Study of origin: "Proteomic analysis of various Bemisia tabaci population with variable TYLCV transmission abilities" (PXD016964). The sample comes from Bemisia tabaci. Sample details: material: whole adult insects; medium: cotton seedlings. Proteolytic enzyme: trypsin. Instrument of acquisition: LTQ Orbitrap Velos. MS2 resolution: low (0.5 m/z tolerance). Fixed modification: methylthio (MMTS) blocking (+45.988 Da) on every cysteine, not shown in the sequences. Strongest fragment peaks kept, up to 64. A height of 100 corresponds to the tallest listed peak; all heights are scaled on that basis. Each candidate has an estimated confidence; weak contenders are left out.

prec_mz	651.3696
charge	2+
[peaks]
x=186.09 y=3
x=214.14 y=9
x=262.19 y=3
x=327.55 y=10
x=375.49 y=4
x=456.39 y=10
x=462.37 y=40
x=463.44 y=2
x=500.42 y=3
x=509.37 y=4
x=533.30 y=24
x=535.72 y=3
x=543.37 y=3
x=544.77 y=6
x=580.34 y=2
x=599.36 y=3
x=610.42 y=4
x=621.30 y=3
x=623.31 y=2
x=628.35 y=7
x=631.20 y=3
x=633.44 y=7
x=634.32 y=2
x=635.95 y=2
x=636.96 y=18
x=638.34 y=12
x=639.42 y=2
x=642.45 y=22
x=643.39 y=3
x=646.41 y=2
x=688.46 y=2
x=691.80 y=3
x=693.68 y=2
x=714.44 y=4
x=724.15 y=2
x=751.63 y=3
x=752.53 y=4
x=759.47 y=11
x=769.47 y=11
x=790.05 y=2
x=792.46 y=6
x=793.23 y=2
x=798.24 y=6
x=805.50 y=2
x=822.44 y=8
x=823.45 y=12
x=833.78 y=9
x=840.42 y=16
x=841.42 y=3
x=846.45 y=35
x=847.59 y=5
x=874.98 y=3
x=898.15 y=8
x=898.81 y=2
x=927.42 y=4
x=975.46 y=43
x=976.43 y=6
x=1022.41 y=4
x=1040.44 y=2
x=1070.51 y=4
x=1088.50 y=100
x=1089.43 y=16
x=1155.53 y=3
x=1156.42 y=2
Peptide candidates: {"NVLESIIASLDK": 0.99}
Chemical formula: C57H100N14O20
Monoisotopic mass: 1300.7238 Da
Protein: cystathionine gamma-lyase (BEMITA_LOCUS14025, A0A9P0AP98)
Position in protein: 71-82
Protein's organism: Bemisia tabaci
Residues the ladder does not order: N1-V2
Fragment assignments:
a2	186.09
b2	214.14
y2	262.19
b4	456.39
y4	462.37
y4 isotope	463.44
y5	533.30
b5	543.37
y10++	544.77
b6-H2O	638.34
parent-H2O++	642.45
b7-NH3	752.53
y7	759.47
b7	769.47
b8-H2O	822.44
b8-NH3	823.45
b8	840.42
b8 isotope	841.42
y8	846.45
y8 isotope	847.59
b9	927.42
y9	975.46
y9 isotope	976.43
y10-H2O	1070.51
y10	1088.50
y10 isotope	1089.43
b11	1155.53
b11 isotope	1156.42